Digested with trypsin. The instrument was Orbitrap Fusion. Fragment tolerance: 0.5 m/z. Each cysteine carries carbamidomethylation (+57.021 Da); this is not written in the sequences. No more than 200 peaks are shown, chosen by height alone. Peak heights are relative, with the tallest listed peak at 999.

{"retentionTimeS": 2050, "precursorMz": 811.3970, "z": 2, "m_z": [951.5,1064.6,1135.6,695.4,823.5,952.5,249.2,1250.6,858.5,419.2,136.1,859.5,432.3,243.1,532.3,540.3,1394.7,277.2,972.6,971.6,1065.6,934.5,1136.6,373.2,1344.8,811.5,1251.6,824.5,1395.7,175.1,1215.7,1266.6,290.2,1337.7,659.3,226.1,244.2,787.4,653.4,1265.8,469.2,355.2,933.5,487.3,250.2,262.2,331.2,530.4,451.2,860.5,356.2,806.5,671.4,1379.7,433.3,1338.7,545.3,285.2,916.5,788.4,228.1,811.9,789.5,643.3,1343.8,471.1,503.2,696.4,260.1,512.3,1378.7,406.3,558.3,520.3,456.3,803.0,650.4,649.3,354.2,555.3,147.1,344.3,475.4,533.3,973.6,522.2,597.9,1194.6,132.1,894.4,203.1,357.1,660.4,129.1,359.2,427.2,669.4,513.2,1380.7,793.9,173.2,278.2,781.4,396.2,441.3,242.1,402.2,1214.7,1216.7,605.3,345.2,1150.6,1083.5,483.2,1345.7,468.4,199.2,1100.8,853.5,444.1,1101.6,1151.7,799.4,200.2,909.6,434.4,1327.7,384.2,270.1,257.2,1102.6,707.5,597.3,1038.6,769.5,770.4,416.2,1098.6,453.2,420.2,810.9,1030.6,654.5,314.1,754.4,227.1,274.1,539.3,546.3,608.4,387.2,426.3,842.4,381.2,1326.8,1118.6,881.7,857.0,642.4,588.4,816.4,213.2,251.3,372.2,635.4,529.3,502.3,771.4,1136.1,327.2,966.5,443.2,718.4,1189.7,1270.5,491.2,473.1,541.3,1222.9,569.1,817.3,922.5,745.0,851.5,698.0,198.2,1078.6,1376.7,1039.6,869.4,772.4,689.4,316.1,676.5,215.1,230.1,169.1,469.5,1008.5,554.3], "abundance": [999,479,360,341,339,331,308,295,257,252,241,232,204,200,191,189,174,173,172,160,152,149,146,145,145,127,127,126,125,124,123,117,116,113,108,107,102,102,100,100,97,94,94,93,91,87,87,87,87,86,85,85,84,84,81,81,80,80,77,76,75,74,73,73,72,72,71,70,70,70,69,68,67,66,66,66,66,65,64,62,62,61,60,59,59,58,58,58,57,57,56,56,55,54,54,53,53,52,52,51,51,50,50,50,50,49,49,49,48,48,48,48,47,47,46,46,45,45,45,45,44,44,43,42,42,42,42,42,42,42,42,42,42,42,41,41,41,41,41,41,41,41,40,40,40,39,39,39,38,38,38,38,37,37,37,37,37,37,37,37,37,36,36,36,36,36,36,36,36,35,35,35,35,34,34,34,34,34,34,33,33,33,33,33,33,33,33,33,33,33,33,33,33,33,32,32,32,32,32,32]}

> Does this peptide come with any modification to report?
No, there is none to report.

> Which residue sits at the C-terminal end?
R, arginine.

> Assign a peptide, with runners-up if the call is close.
GGLGSDAIQQYIEDR
Est. probability: 99%
Lower-ranked matches: none found

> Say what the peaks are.
175.1: y1 | 290.2: y2 | 419.2: y3 | 532.3: y4 | 695.4: y5 | 823.5: y6 | 951.5: y7 | 1064.6: y8 | 1135.6: y9 | 1250.6: y10 | 1337.7: y11 | 1394.7: y12 | 228.1: b3 | 285.2: b4 | 372.2: b5 | 487.3: b6 | 558.3: b7 | 671.4: b8 | 799.4: b9 | 402.2: y3-17 | 806.5: y6-17 | 933.5: y7-18 | 934.5: y7-17 | 1118.6: y9-17 | 354.2: b5-18 | 469.2: b6-18 | 540.3: b7-18 | 653.4: b8-18 | 781.4: b9-18 | 257.2: a4 | 344.3: a5 | 136.1: imm(Y) | 420.2: y3 13C | 533.3: y4 13C | 541.3: b7-18 13C | 654.5: b8-18 13C | 696.4: y5 13C | 824.5: y6 13C | 952.5: y7 13C | 1065.6: y8 13C | 1251.6: y10 13C | 1338.7: y11 13C | 1395.7: y12 13C

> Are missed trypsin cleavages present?
None present.

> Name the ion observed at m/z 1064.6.
What appears at m/z 1064.6 is y8, namely the last 8 residues (IQQYIEDR), charge 1+.